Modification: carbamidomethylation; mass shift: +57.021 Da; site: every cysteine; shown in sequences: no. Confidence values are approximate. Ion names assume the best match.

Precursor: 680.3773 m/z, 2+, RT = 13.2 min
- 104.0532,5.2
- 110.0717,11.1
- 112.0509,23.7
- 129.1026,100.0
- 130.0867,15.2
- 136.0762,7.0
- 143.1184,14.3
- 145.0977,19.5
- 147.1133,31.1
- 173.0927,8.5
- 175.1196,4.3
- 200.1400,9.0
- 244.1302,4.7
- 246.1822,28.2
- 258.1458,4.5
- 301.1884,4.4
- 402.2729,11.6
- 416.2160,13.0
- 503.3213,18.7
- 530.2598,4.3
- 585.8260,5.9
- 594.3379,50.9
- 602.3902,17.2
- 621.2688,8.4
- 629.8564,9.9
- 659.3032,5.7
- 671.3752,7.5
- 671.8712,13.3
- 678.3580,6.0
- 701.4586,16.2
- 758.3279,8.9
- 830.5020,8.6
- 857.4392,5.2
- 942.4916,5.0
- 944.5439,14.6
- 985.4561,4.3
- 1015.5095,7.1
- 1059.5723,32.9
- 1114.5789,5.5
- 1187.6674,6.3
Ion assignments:
mz,ion
129.10,y_1-H2O+
130.09,y_1-NH3+
145.10,a_2+
147.11,y_1+
173.09,b_2+
200.14,int. AK
244.13,int. KD
246.18,y_2+
258.15,int. VTG
301.19,b_3+
402.27,y_4+
416.22,b_4+
503.32,y_5+
530.26,b_5+
585.83,y_11-NH3++
594.34,y_11++
602.39,y_6+
629.86,y_12++
659.30,b_6+
671.38,precursor-H2O++
671.87,precursor-NH3++
701.46,y_7+
830.50,y_8+
857.44,b_8+
944.54,y_9+
1015.51,b_10+
1059.57,y_10+
1114.58,b_11+
1187.67,y_11+
Suggested sequence: TAKDNEVVTGVVK (99%)
Mods: none
Explained intensity: 83%
Observed mass: 1358.740 Da

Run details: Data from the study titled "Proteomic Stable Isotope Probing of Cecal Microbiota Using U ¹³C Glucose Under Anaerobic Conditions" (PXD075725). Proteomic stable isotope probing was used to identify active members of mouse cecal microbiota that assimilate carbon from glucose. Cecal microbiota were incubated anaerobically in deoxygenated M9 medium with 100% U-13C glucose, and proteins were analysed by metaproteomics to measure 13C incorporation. Conditions of this sample: organism: mouse cecal microbiota; treatment: 100% U-13C glucose labelling; medium: deoxygenated M9 medium with 0.3 g/L sodium thioglycolate; setting: anaerobic incubation. Enzymatic digestion was performed using trypsin. Measured on Orbitrap Fusion Lumos (HCD).